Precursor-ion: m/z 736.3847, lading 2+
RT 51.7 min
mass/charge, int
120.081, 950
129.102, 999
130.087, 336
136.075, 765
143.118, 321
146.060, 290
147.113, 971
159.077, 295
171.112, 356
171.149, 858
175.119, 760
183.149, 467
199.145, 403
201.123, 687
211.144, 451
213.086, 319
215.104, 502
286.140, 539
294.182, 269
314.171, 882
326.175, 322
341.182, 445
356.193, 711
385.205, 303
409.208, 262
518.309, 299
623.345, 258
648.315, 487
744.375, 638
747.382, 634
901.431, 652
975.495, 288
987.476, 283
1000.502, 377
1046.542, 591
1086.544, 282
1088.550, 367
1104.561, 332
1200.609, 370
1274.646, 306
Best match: TGISLVYDTIDFK (0.99)
PTMs: none | Elemental formula: C68H106N14O22 | Intensity explained: 35% | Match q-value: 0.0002 | Neutral mass: 1470.755 Da | Order taken from the database: T1-G2, S4-L5, Y7-D8, T9-I10
Ion assignments: imm F 120.081, y1-H2O 129.102, y1-NH3 130.087, imm Y 136.075, y1 147.113, b2 159.077, y2 294.182, b4-H2O 341.182, y3 409.208, y5 623.345, y7 901.431, y8 1000.502, y10 1200.609

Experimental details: The sample comes from Arabidopsis thaliana. Peptides were generated by digestion with trypsin. Instrument and fragmentation method: Orbitrap Exploris 480, HCD.